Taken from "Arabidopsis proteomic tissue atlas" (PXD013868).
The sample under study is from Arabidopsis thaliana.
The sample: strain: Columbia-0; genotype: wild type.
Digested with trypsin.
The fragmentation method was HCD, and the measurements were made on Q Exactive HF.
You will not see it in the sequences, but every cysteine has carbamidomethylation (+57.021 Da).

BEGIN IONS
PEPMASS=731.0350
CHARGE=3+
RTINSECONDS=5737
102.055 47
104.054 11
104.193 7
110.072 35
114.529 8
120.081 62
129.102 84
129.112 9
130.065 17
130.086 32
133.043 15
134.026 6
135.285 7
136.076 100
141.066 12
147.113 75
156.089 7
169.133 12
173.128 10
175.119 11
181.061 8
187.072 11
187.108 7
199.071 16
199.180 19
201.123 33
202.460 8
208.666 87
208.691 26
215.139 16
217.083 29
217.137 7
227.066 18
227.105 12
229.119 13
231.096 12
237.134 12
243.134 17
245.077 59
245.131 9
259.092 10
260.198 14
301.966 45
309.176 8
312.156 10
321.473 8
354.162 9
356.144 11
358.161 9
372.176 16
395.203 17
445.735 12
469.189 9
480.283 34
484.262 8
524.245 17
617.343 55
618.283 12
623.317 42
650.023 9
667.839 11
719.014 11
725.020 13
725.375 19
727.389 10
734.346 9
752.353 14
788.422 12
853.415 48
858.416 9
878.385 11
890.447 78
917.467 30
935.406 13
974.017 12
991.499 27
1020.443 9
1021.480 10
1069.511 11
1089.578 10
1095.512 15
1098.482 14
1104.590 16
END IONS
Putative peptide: EDLEELKTELTCIHGYLK
Assignment confidence: 0.99
Alternative assignments: none close
Mods: only the fixed ones | Calculated monoisotopic mass: 2190.0878 Da | Error: -2.1 ppm | Cleavages seen: 11 of 17 | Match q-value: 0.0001 | Precursor neutral mass: 2190.083 Da
Peak identities:
102.055  a1
110.072  immonium H
129.102  y1-H2O
130.086  y1-NH3
133.043  immonium C(cam)
136.076  immonium Y
147.113  y1
201.123  internal DL-CO
215.139  internal LT
217.083  a2
227.066  b2-H2O
229.119  internal DL
231.096  internal TE
243.134  internal LE
245.077  b2
259.092  internal EE
260.198  y2
309.176  y5^2
358.161  b3
372.176  internal LEE
445.735  y7^2
469.189  b4-H2O
480.283  y4
617.343  y5
667.839  y11^2
725.020  p-H2O^3
725.375  p-NH3^3
788.422  y13^2
890.447  y7
917.467  y15^2
974.017  y16^2
991.499  y8
1069.511  b9-H2O
1104.590  y9
Another precursor seems to contribute: KPESEYGSGYGGQTEVEYGR, 3+, precursor 731.66. Ions: y1 175.119, y3 395.203, y4 524.245, y5 623.317, y6 752.353, b8 878.385, b9 935.406, y10 1095.512, b10 1098.482